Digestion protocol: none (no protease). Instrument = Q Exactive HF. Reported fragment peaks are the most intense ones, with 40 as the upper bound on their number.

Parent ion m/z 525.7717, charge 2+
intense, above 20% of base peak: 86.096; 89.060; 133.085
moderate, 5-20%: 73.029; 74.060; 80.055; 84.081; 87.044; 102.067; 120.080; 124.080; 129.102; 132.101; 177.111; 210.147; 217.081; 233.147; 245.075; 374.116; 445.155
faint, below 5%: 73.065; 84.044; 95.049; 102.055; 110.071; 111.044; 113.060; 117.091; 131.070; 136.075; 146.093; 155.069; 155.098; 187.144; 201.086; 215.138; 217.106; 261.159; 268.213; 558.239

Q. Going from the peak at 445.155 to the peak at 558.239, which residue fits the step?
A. Difference 113.084, in line with leucine or isoleucine (L/I) (residue mass 113.084).

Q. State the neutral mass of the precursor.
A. Applying (m/z − 1.00728) × 2 yields 1049.529 Da.

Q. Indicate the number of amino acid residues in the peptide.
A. Peptide length = 9 residues.

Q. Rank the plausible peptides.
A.
#1 DEEAIFITL: 0.99

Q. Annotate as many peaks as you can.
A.
imm T 74.060
imm E-H2O 84.044
imm L/I 86.096
imm E 102.055
imm F 120.080
y1 132.101
y2-H2O 215.138
a2 217.081
y2 233.147
b2 245.075
b3 374.116
b4 445.155
b5 558.239

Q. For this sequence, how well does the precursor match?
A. Expected m/z 525.7713; deviation +0.7 ppm.

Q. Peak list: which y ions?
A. y1 and y2.

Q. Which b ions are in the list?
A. b2, b3, b4 and b5.